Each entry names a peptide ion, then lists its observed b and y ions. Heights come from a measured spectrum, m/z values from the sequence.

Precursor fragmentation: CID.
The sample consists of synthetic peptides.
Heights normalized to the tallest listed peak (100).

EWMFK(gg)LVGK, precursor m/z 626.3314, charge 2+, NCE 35
[204.134,69] y2
[208.647,1] y4²⁺
[303.203,45] y3
[316.129,30] b2
[329.716,8] y5²⁺
[403.250,11] y6²⁺
[416.287,66] y4
[447.170,18] b3
[468.770,69] y7²⁺
[475.234,2] b6²⁺
[524.768,17] b7²⁺
[553.279,22] b8²⁺
[561.810,63] y8²⁺
[594.238,44] b4
[658.425,91] y5
[805.493,100] y6
[836.376,11] b5
[936.534,88] y7
[949.460,18] b6
[1048.528,57] b7
[1105.550,96] b8
[1122.613,11] y8

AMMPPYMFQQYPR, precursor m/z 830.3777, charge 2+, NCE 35
[435.235,1] y3
[615.292,1] y9²⁺
[663.819,100] y10²⁺
[691.352,2] y5
[729.339,19] y11²⁺
[794.859,1] y12²⁺
[822.335,3] b7
[838.421,3] y6
[969.403,3] b8
[1229.577,2] y9
[1326.630,6] y10
[1388.584,1] b11

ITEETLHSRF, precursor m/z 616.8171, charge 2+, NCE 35
[215.139,7] b2
[322.187,10] y2
[330.185,1] y5²⁺
[344.182,4] b3
[380.709,5] y6²⁺
[409.219,62] y3
[412.711,1] b7²⁺
[445.230,14] y7²⁺
[456.227,4] b8²⁺
[473.224,5] b4
[509.751,41] y8²⁺
[534.278,100] b9²⁺
[546.278,100] y4
[560.275,82] y9²⁺
[574.272,19] b5
[659.362,34] y5
[687.356,9] b6
[760.410,49] y6
[824.415,22] b7
[889.453,33] y7
[911.447,4] b8
[1018.495,35] y8
[1119.543,4] y9

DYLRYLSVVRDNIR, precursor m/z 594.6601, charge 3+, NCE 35
[175.119,6] y1
[279.098,6] b2
[402.246,44] y3
[456.235,6] b7²⁺
[479.775,12] y8²⁺
[505.769,12] b8²⁺
[517.273,31] y4
[536.317,25] y9²⁺
[548.283,12] b4
[617.849,44] y10²⁺
[633.354,37] b10²⁺
[690.867,100] b11²⁺
[711.346,6] b5
[747.889,62] b12²⁺
[804.431,44] b13²⁺
[824.430,6] b6
[911.462,12] b7
[1010.531,12] b8